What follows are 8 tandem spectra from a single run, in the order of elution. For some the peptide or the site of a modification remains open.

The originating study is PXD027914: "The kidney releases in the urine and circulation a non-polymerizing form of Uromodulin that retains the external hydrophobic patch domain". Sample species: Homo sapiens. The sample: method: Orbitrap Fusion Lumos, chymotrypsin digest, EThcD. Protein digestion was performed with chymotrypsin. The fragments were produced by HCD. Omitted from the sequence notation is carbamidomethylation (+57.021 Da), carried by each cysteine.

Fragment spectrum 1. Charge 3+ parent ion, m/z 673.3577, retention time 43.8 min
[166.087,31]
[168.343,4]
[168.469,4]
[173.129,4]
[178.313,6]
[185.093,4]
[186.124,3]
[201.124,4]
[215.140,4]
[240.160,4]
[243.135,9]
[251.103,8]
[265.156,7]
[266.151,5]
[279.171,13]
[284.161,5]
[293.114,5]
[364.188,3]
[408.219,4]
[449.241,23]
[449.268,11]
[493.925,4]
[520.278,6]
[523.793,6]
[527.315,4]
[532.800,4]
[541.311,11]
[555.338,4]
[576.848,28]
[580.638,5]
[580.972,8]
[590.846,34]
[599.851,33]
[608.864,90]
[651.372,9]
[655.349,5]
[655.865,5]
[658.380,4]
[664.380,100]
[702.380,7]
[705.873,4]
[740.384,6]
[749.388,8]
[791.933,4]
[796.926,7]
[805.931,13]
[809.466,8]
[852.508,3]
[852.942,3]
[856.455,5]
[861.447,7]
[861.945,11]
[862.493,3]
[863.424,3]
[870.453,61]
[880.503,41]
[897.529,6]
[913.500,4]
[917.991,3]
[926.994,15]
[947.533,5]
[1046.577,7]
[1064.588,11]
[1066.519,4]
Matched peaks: y1 166.087 | y2 279.171 | y3 408.219 | b12(2+) 655.349 | b13(2+) 705.873 | b14(2+) 749.388 | b15(2+) 805.931 | b16(2+) 870.453 | b17(2+) 926.994 | b14-H2O(2+) 740.384 | b15-H2O(2+) 796.926 | b16-H2O(2+) 861.447 | b16-NH3(2+) 861.945 | b17-H2O(2+) 917.991
Rank 1: KVTNVKDGTTHQTSLELF
Probability correct: 90%

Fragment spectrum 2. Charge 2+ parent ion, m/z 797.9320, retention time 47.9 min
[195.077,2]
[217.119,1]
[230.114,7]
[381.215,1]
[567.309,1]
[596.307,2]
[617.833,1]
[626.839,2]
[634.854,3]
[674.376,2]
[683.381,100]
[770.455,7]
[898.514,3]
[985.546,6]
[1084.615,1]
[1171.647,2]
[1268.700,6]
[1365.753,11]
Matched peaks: y7 770.455 | y9 898.514 | y10 985.546 | y11 1084.615 | y12 1171.647 | y13 1268.700 | y13(2+) 634.854 | y14 1365.753 | y14(2+) 683.381 | b2 230.114 | y14-H2O(2+) 674.376 | int(PPSV) 381.215
Rank 1: TQPPSVSGAPGQRVTI
Probability correct: 90%

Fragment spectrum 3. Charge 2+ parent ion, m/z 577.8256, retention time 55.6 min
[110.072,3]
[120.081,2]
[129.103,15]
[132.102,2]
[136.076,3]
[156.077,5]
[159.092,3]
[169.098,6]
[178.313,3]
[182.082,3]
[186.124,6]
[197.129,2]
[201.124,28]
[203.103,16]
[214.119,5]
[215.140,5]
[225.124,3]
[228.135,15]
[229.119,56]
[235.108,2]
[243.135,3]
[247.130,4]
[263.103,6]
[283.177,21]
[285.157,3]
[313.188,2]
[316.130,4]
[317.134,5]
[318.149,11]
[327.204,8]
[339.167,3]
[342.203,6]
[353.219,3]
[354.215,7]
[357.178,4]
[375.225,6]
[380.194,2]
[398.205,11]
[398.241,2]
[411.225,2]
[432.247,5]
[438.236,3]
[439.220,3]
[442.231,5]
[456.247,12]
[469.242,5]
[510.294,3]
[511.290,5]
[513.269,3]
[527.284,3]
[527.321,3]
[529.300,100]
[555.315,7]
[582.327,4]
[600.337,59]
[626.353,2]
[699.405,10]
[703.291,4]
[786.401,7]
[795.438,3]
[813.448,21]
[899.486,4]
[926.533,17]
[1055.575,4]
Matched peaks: y1 132.102 | y2 247.130 | y3 375.225 | y4 432.247 | y5 529.300 | y6 600.337 | y7 699.405 | y8 813.448 | y9 926.533 | y10 1055.575 | b2 229.119 | b3 342.203 | b4 456.247 | b5 555.315 | b6 626.353 | y5-H2O 511.290 | y6-H2O 582.327 | y8-H2O 795.438 | b4-H2O 438.236 | b4-NH3 439.220 | a2 201.124 | a5 527.321 | int(AP) 169.098 | int(GK) 186.124 | int(NV) 214.119 | int(EI-CO) 215.140 | int(EI-H2O) 225.124 | int(IN) 228.135 | int(EI) 243.135 | int(PGK) 283.177 | int(NVA) 285.157 | int(INV) 327.204 | int(EIN-H2O) 339.167 | int(APGK) 354.215 | int(EIN) 357.178 | int(PGKD) 398.205 | int(INVA) 398.241
Rank 1: VEINVAPGKDL
Probability correct: 99%

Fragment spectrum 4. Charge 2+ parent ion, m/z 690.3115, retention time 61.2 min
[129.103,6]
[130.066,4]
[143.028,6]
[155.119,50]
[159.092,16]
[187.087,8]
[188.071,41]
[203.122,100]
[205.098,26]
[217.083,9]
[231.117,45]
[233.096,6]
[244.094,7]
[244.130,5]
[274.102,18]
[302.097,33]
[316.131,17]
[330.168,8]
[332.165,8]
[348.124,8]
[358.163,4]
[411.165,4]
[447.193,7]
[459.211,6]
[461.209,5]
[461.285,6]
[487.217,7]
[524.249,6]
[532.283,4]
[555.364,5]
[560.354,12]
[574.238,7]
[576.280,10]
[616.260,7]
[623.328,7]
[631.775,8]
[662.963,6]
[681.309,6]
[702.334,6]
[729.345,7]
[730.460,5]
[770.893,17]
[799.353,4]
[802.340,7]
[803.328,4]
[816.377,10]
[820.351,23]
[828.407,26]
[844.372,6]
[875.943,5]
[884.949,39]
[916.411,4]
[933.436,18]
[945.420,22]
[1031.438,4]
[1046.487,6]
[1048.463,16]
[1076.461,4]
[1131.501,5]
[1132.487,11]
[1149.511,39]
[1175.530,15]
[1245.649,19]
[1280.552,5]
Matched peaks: y1 205.098 | y4 576.280 | y6 820.351 | y7 933.436 | y8 1048.463 | y9 1149.511 | y10 1280.552 | b2 231.117 | b3 332.165 | b4 447.193 | b9 1046.487 | b10 1175.530 | y1-H2O 187.087 | y2-H2O 316.131 | y6-H2O 802.340 | y6-NH3 803.328 | y7-NH3 916.411 | y8-NH3 1031.438 | y9-H2O 1131.501 | y9-NH3 1132.487 | y10-H2O(2+) 631.775 | a2 203.122 | parent-H2O(2+) 681.309 | int(TD) 217.083 | int(MT) 233.096 | int(NE) 244.094 | int(DK) 244.130 | int(TDL) 330.168 | int(MTD) 348.124 | int(DLE) 358.163 | int(TDLE) 459.211 | int(MTDL) 461.209 | int(EDKN) 487.217 | imm. W 159.092
Rank 1: VMTDLEDKNEW
Probability correct: 99%

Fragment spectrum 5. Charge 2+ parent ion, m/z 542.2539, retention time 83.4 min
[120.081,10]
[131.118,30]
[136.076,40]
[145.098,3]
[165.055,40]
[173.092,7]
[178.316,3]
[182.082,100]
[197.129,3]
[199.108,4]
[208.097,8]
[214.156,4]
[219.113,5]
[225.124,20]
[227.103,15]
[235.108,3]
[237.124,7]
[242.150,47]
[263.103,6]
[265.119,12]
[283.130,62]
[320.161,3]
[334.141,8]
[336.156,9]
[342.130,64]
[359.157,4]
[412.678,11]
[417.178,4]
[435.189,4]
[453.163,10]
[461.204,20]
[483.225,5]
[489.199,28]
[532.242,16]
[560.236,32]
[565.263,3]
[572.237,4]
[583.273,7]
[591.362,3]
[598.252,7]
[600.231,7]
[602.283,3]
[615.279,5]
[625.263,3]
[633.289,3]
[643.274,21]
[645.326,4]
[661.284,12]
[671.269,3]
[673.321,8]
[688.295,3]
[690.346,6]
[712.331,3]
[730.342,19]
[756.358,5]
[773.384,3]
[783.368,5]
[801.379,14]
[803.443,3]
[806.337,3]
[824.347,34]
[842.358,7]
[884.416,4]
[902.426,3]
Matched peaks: y1 182.082 | y2 283.130 | y7 842.358 | b2 242.150 | b5 583.273 | b6 730.342 | b7 801.379 | b8 902.426 | y2-H2O 265.119 | y3-H2O 336.156 | y4-H2O 483.225 | y5-H2O 598.252 | y7-H2O 824.347 | b2-NH3 225.124 | b5-H2O 565.263 | b6-H2O 712.331 | b7-H2O 783.368 | b8-H2O 884.416 | a2 214.156 | a7 773.384 | int(AT-CO) 145.098 | int(AT) 173.092 | int(PE-CO) 199.108 | int(FA) 219.113 | int(PE) 227.103 | int(DF-CO) 235.108 | int(DF) 263.103 | int(FAT) 320.161 | int(DFA) 334.141 | int(PED) 342.130 | int(DFAT) 435.189 | int(PEDF) 489.199 | int(PEDFA) 560.236 | int(PEDFAT) 661.284 | imm. F 120.081 | imm. Y 136.076
Rank 1: LQPEDFATY
Probability correct: 99%

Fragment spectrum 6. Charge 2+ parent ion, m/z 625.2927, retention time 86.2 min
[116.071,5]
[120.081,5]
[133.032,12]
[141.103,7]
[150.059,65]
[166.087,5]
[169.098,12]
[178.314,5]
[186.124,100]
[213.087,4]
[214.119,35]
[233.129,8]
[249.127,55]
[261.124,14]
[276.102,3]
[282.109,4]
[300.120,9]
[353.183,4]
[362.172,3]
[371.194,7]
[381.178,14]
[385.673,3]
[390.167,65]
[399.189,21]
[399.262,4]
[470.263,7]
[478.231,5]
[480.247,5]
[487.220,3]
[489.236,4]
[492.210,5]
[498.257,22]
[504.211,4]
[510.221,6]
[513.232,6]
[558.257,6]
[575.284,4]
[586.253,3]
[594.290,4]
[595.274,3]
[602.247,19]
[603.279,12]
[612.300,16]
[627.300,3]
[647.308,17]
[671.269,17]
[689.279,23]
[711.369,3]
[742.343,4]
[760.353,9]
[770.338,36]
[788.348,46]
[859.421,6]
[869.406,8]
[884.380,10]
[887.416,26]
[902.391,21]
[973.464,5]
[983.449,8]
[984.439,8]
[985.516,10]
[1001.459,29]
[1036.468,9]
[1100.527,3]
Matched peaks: y1 150.059 | y2 249.127 | y6 647.308 | y9 1036.468 | b2 214.119 | b5 603.279 | b8 902.391 | b9 1001.459 | b10 1100.527 | b5-NH3 586.253 | b8-H2O 884.380 | b9-H2O 983.449 | b9-NH3 984.439 | a2 186.124 | a5 575.284 | a9 973.464 | int(PD) 213.087 | int(PY-CO) 233.129 | int(PY) 261.124 | int(PDS-H2O) 282.109 | int(PDS) 300.120 | int(PYE) 390.167 | int(PDSV) 399.189 | int(PYEP) 487.220 | int(VPYE) 489.236 | int(PDSVV) 498.257 | int(PYEPD) 602.247 | int(PYEPDS) 689.279
Rank 1: NVPYEPDSVVM
Probability correct: 99%

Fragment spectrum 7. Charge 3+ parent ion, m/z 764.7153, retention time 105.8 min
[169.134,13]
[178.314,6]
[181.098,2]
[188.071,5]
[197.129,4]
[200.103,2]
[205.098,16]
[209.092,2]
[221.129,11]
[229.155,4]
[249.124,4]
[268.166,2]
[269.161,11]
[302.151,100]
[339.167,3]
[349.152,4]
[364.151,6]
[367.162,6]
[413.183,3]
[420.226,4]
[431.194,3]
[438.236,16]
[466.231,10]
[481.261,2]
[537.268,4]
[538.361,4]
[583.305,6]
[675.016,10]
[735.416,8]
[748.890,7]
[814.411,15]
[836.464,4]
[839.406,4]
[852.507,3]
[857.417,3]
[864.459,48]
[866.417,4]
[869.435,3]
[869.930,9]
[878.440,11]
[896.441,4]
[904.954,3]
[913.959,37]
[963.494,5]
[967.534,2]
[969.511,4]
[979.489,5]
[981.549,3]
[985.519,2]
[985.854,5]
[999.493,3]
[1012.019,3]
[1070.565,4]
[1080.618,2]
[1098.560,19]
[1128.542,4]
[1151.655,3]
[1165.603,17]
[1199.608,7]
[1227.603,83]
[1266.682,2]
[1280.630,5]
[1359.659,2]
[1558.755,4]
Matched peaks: y2 269.161 | y8 981.549 | y9 1080.618 | y10 1151.655 | y11 1266.682 | y13(2+) 748.890 | y14(2+) 814.411 | y15(2+) 878.440 | y16(2+) 913.959 | y17(2+) 963.494 | y18(2+) 1012.019 | y18(3+) 675.016 | b4 367.162 | b5 466.231 | b6 537.268 | y15-H2O(2+) 869.435 | y15-NH3(2+) 869.930 | y16-H2O(2+) 904.954 | b4-H2O 349.152 | a4 339.167 | a5 438.236 | int(PVA) 268.166
Rank 1: Q(-nh3)GTPVAQMTEDAVDAERLKHL
Probability correct: 70%
Other contenders: other (prob. 30%)

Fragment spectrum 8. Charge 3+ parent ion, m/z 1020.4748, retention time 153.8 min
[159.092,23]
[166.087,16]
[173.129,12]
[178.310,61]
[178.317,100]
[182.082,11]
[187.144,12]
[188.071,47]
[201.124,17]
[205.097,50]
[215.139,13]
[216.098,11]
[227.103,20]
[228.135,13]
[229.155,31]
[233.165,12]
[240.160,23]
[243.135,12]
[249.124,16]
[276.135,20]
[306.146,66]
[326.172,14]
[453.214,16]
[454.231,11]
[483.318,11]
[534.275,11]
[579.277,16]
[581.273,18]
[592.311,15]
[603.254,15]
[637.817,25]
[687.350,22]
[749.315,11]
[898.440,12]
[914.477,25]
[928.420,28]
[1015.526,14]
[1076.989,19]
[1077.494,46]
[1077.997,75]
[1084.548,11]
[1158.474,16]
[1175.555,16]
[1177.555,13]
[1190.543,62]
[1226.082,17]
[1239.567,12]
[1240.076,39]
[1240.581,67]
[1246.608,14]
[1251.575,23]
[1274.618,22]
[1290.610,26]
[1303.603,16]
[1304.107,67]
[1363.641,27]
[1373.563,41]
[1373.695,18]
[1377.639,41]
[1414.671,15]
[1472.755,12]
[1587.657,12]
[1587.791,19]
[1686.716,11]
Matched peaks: y1 205.097 | y2 306.146 | y3 453.214 | y4 581.273 | y9 1158.474 | y11 1373.563 | y13 1587.657 | y14 1686.716 | b8 914.477 | b9 1015.526 | b10 1175.555 | b11 1274.618 | b11(2+) 637.817 | b12 1373.695 | b12(2+) 687.350 | b13 1472.755 | b14 1587.791 | b19(2+) 1077.494 | b21(2+) 1190.543 | b22(2+) 1240.076 | b23(2+) 1304.107 | b24(2+) 1377.639 | b10-H2O(2+) 579.277 | int(IS-CO) 173.129 | int(IS) 201.124 | int(SQ) 216.098 | int(PE) 227.103 | int(VQ) 228.135 | int(FT) 249.124 | int(QF) 276.135 | int(PEV) 326.172 | int(PEVQ) 454.231 | imm. W 159.092 | b19(2+) 13C 1077.997 | b22(2+) 13C 1240.581
Rank 1: MISRTPEVTCVVVDVSQDDPEVQFTW with a sodium ion in place of a proton (+21.982 Da); the site is not settled
Probability correct: 90%